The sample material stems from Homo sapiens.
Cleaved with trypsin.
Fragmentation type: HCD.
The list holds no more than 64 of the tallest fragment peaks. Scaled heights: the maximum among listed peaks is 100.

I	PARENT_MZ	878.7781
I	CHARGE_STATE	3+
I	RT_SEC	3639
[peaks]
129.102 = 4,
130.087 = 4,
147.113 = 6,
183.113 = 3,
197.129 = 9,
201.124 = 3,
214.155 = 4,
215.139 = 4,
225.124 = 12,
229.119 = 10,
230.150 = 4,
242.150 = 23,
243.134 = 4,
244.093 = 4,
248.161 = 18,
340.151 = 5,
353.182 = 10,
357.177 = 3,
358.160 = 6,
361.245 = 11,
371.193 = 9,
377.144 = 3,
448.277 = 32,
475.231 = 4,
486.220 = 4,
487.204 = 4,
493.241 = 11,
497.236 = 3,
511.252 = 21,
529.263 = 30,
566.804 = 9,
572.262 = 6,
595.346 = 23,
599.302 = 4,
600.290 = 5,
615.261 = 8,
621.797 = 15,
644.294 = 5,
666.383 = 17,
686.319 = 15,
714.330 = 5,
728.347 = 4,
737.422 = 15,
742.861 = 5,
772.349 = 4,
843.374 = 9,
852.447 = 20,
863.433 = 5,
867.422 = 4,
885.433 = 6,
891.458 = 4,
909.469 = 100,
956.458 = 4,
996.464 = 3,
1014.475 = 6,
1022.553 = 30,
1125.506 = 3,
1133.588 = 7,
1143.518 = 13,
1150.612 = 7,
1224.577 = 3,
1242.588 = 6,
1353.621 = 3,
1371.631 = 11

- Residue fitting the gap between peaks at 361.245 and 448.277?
  The spacing comes out at 87.032. That corresponds to serine (S), residue mass 87.032.

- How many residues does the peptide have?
  Length: 25 residues.

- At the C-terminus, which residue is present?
  Lysine, symbol K.

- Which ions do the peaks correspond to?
  147.113: y1 +K | 248.161: y2 +T | 361.245: y3 +L | 448.277: y4 +S | 595.346: y5 +F | 666.383: y6 +A | 737.422: y7 +A | 852.447: y8 +D | 909.469: y9 +G | 1022.553: y10 +I | 1150.612: y11 +Q | 529.263: b6 | 644.294: b7 +D | 772.349: b8 +Q | 885.433: b9 +L | 1014.475: b10 +E | 1143.518: b11 +E | 1242.588: b12 +V | 1371.631: b13 +E | 129.102: y1-H2O | 130.087: y1-NH3 | 230.150: y2-H2O | 891.458: y9-H2O | 1133.588: y11-NH3 | 566.804: y11-H2O(2+) | 511.252: b6-H2O | 867.422: b9-H2O | 996.464: b10-H2O | 1125.506: b11-H2O | 1224.577: b12-H2O | 1353.621: b13-H2O | 183.113: internal TV-H2O | 197.129: internal LT-H2O | 201.124: internal TV | 214.155: internal QL-CO | 215.139: internal LT | 225.124: internal LE-H2O | 229.119: internal EV | 242.150: internal QL | 243.134: internal LE | 244.093: internal DQ | 340.151: internal EEV-H2O | 353.182: internal QLE-H2O | 357.177: internal DQL | 358.160: internal EEV | 371.193: internal QLE | 486.220: internal DQLE | 487.204: internal EEVE

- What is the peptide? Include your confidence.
  SSGPTVDQLEEVELQIGDAAFSLTK [0.99]